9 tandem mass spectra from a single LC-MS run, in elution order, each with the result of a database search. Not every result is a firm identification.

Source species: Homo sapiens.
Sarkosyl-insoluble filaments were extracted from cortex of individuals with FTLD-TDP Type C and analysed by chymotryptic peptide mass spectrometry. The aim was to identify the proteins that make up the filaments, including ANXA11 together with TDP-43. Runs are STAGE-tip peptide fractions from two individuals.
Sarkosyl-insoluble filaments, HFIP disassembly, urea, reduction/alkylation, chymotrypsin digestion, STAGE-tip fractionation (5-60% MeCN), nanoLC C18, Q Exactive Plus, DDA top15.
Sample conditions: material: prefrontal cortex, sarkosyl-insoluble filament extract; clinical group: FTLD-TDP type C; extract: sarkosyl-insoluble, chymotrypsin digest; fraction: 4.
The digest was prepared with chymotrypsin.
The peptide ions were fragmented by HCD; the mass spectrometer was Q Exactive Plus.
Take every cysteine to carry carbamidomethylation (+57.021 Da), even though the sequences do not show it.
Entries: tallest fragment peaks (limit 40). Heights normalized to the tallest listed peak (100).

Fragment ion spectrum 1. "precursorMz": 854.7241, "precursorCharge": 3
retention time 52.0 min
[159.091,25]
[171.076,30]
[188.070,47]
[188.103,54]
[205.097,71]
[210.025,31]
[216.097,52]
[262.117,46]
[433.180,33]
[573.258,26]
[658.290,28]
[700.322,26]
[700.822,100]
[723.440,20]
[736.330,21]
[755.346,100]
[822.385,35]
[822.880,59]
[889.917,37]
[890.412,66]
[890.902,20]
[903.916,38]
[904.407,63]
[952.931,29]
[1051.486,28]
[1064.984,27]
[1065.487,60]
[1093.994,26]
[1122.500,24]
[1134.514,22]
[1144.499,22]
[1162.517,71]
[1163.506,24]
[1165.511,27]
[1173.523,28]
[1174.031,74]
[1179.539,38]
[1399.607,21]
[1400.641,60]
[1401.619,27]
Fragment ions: 205.097 is y1 +W, 262.117 is y2 +G, 433.180 is y5 +GGG, 658.290 is y7 +PQ, 755.346 is y8 +P, 1400.641 is y14, 700.822 is y14^2, 1174.031 is y24^2, 216.097 is b2 +NT, 736.330 is b7, 890.412 is b9 +PG, 1162.517 is b12 +QGS, 822.880 is b17^2, 904.407 is b18^2 +Y, 952.931 is b19^2 +P, 1065.487 is b21^2 +PQ, 1093.994 is b22^2 +G, 1122.500 is b23^2 +G, 1179.539 is b25^2 +GG, 1064.984 is y21-17^2, 1165.511 is y24-17^2, 1144.499 is b12-18, 573.258 is b12-17^2, 188.103 is a2, 159.091 is imm(W)
Shortlist:
1. NTGGSRYPGQGSPGGN(deam)RYPPQGGGGW (80%)
2. none of these (20%)

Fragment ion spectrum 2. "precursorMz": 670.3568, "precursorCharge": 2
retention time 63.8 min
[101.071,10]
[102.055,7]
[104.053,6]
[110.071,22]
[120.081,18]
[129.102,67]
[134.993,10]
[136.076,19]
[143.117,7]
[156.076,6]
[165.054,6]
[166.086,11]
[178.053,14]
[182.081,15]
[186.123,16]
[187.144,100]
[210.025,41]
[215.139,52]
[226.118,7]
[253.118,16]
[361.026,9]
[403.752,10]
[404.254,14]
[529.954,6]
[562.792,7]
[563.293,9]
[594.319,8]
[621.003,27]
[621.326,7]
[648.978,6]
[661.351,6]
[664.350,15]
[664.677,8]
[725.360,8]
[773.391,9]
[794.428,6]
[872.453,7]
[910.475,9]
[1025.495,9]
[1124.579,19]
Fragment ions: 166.086 is y1 +F, 253.118 is y2 +S, 594.319 is y6, 725.360 is y7 +M, 910.475 is y9 +GK, 1025.495 is y10 +D, 1124.579 is y11 +V, 562.792 is y11^2, 215.139 is b2 +TI, 187.144 is a2, 661.351 is parent-17^2, 186.123 is internal GK, 104.053 is imm(M), 120.081 is imm(F), 563.293 is y11^2+i
Shortlist:
1. TIVDGKMGKGVSF selected as M+1 (99%)
Modified residues: none | Bond coverage: 7 of 12 | Organism: Homo sapiens | Residues the ladder does not order: T1-I2, G5-K6, G8-V11

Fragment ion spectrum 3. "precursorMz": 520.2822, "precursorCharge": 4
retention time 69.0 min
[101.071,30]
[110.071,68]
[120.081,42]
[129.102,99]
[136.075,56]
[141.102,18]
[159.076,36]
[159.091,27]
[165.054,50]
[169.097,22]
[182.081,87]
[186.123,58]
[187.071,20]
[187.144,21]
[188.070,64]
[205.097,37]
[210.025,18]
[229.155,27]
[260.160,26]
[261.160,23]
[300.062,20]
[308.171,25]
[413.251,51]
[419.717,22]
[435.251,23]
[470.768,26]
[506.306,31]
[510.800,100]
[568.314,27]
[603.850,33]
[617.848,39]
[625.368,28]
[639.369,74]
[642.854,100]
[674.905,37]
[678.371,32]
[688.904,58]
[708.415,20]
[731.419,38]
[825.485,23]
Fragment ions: 229.155 is y2 +PL, 708.415 is y6, 510.800 is y9^2 +PSK, 568.314 is y10^2 +D, 617.848 is y11^2 +V, 731.419 is y14^2 +GGI, 187.071 is b2 +DA, 159.076 is a2, 101.071 is imm(Q), 110.071 is imm(H)
Shortlist:
1. DAQLSTGGIVDPSKSHRVPL selected as M+1 (90%)
Modified residues: none | Bond coverage: 7 of 19 | Organism: Homo sapiens | Residues the ladder does not order: D1-A2, Q3-T6, G7-I9, P12-K14, S15-V18, P19-L20

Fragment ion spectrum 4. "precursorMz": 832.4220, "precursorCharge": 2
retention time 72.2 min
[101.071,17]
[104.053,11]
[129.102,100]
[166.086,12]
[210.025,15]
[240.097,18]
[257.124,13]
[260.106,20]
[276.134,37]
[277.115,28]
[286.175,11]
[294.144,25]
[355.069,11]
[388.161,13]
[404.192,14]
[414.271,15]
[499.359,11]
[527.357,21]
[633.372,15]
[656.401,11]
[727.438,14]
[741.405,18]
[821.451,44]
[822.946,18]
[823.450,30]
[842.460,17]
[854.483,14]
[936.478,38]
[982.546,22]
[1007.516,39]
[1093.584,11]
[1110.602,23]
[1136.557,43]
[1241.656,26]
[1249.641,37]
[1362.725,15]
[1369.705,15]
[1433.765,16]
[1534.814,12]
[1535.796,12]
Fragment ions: 166.086 is y1 +F, 294.144 is y2 +Q, 741.405 is b6, 854.483 is b7 +L, 982.546 is b8 +Q, 1110.602 is b10 +GA, 1241.656 is b11 +M, 1369.705 is b12 +Q, 276.134 is y2-18, 277.115 is y2-17, 404.192 is y3-18, 1093.584 is b10-17, 101.071 is a1, 257.124 is internal QGA, 260.106 is internal GAM, 104.053 is imm(M)
Shortlist:
1. QLQRSQLQGAMQQF selected as M+1 (98%)
Modified residues: none | Bond coverage: 7 of 13 | Organism: Homo sapiens | Residues the ladder does not order: Q1-Q6, G9-A10

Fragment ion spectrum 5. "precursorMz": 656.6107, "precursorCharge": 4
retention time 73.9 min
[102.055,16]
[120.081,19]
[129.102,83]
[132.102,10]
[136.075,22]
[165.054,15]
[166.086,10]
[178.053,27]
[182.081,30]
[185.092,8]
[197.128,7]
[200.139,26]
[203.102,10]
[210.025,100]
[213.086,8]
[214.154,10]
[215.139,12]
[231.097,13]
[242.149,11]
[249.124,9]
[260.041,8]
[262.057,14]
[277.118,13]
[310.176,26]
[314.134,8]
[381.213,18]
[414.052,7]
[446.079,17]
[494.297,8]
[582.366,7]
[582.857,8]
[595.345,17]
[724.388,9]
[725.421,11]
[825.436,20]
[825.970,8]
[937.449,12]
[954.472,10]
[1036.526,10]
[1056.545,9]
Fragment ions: 182.081 is y1 +Y, 310.176 is y2 +K, 381.213 is y3 +A, 494.297 is y4 +I, 595.345 is y5 +T, 724.388 is y6 +E, 825.436 is y7 +T, 954.472 is y8 +E, 242.149 is b2 +QL, 937.449 is y8-17, 582.366 is b11-18^2, 582.857 is b11-17^2, 725.421 is b14-17^2, 825.970 is b16-18^2, 214.154 is a2, 102.055 is imm(E), 136.075 is imm(Y)
Shortlist:
1. QLIKKEITGIGPSTTTETETIAKY selected as M+1 (90%)
Modified residues: none | Bond coverage: 9 of 23 | Organism: Homo sapiens | Residues the ladder does not order: Q1-L2, I3-T16

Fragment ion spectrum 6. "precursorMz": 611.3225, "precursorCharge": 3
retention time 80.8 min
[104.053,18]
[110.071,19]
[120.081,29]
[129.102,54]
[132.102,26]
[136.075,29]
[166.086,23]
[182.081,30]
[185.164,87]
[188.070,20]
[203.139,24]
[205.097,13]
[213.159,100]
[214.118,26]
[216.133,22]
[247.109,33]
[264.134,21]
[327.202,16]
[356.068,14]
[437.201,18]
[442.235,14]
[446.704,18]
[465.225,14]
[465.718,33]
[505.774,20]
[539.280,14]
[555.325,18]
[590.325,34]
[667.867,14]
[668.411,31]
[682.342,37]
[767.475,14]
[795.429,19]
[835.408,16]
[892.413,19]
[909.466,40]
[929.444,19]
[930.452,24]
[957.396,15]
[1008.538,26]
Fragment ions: 132.102 is y1 +L, 590.325 is y5, 835.408 is y8 +GGM, 442.235 is b4, 555.325 is b5 +I, 668.411 is b6 +L, 767.475 is b7 +V, 104.053 is imm(M)
Shortlist:
1. GRIDILVNN(deam)GGMSQRSL selected as M+1 (80%)
2. GRIDILVN(deam)NGGMSQRSL selected as M+1 (10%)
Organism: Homo sapiens

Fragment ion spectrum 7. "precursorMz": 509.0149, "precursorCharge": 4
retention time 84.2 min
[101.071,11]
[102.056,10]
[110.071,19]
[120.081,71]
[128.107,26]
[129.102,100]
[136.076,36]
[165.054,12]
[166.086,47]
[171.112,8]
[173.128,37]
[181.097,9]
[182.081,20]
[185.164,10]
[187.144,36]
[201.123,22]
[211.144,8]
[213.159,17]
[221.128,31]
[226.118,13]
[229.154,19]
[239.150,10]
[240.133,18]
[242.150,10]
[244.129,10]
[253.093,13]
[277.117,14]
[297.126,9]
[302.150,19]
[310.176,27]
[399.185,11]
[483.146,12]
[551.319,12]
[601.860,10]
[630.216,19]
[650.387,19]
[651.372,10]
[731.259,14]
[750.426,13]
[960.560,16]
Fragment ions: 182.081 is y1 +Y, 310.176 is y2 +K, 551.319 is y4 +LQ, 650.387 is y5 +V, 601.860 is y10^2, 201.123 is b2 +VT, 173.128 is a2, 483.146 is internal DDHD, 101.071 is imm(Q), 110.071 is imm(H), 120.081 is imm(F), 136.076 is imm(Y)
Shortlist:
1. VTFDDHDPVDKIVLQKY selected as M+1 (90%)
Modified residues: none | Bond coverage: 6 of 16 | Organism: Homo sapiens | Residues the ladder does not order: V1-T2, F3-D7, P8-I12, L14-Q15

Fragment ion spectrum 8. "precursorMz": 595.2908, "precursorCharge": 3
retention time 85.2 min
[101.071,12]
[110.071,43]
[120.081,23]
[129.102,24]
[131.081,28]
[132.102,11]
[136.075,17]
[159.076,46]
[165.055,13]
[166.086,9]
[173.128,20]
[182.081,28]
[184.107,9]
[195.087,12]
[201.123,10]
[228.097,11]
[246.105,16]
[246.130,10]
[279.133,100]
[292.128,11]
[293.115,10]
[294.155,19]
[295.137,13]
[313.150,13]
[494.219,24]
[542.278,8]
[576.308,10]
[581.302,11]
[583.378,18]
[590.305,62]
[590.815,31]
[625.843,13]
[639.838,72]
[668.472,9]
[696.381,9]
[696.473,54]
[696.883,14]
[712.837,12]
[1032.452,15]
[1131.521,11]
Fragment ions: 132.102 is y1 +L, 542.278 is y4 +HCI, 1032.452 is y9, 1131.521 is y10 +V, 712.837 is y13^2 +VGH, 159.076 is b2 +TG, 246.105 is b3 +S, 228.097 is b3-18, 131.081 is a2, 294.155 is internal VGH, 110.071 is imm(H), 120.081 is imm(F)
Shortlist:
1. TGSIVGHVGDGNFHCIL selected as M+1 (90%)
Modified residues: only the fixed ones | Bond coverage: 7 of 16 | Organism: Homo sapiens | Residues the ladder does not order: T1-G2, V5-H7, G9-F13, H14-I16

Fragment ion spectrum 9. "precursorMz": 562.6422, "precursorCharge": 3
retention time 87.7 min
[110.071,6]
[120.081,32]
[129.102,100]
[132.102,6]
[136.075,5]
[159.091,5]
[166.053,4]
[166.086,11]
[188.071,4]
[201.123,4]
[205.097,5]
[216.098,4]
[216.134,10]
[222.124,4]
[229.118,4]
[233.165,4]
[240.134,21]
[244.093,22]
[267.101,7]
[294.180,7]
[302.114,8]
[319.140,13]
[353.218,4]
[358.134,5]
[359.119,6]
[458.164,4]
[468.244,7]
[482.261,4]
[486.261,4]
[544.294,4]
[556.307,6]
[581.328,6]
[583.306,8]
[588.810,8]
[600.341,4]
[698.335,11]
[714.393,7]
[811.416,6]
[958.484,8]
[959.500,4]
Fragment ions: 166.086 is y1 +F, 294.180 is y2 +K, 482.261 is y4 +TS, 583.306 is y5 +T, 698.335 is y6 +D, 811.416 is y7 +I, 958.484 is y8 +F, 600.341 is y10^2 +LK, 714.393 is y12^2 +ID, 486.261 is b4, 240.134 is b2-18, 353.218 is b3-18, 468.244 is b4-18, 581.328 is b5-18, 556.307 is parent-18^3, 120.081 is imm(F)
Shortlist:
1. EKIDLKFIDTTSKF selected as M+1 (99%)
Modified residues: none | Bond coverage: 9 of 13 | Organism: Homo sapiens | Residues the ladder does not order: E1-K2, I3-D4, L5-K6, T11-S12